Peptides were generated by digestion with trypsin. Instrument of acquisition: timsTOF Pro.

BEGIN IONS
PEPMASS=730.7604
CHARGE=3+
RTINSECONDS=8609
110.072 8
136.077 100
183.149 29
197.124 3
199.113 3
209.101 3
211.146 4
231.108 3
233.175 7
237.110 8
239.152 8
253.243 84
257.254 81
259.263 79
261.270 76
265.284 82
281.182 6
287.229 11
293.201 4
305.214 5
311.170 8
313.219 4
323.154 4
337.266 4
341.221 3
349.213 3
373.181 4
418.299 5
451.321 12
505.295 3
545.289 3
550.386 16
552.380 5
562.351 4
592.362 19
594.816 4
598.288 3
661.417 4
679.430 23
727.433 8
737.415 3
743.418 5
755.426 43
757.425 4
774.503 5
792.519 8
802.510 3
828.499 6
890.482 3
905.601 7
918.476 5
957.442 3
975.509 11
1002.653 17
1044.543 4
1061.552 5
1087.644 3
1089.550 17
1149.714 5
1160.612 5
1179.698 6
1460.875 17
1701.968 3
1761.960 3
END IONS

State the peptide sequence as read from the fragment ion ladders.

Charge 3+ and m/z 730.7604 put the neutral mass of the precursor at 2189.259 Da.

Take water plus a proton (19.018) as the start and read the y series from the C-terminus:
y1 451.321: +432.303 = K(+304.21)
y2 550.386: +99.065 = V
y3 679.430: +129.044 = E
y4 792.519: +113.089 = L/I
y5 905.601: +113.082 = L/I
y6 1002.653: +97.052 = P
MH+ - last y ion: 1187.61 = a gap (residues unknown)

Reading from the N-terminal end, the b series starts at a proton (1.007):
b1 418.299: +417.292 = L/I with the terminal +304.21
b3 592.362: +174.063 = a gap consistent with S + S
b4 755.426: +163.064 = Y
b6 975.509: +220.083 = possibly G + Y (order not shown)
b7 1089.550: +114.041 = N

Between the cleavages of b 1089.550 and y 1002.653, by the precursor mass: 99.07 = V

Reading, N- to C-terminus: [TMTpro]-L{174.063}Y{220.083}NVPLLEVK[TMTpro] (unresolved stretches are given as masses). Read L as L or I.

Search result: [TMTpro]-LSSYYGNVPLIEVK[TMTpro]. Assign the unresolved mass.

The gap of 174.063 is SS, calculated 174.064.
The gap of 220.083 is YG, calculated 220.085.
Its calculated mass is 2189.259 Da, and the precursor gives 2189.259.

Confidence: firm, 99%
Identified fragments:
m/z 136.077: immonium Y
m/z 305.214: tag ion
m/z 311.170: NVP internal
m/z 418.299: b(1)
m/z 451.321: y(1)
m/z 550.386: y(2)
m/z 592.362: b(3)
m/z 661.417: y(3)-H2O
m/z 679.430: y(3)
m/z 727.433: a(4)
m/z 737.415: b(4)-H2O
m/z 755.426: b(4)
m/z 774.503: y(4)-H2O
m/z 792.519: y(4)
m/z 905.601: y(5)
m/z 975.509: b(6)
m/z 1002.653: y(6)
m/z 1061.552: a(7)
m/z 1089.550: b(7)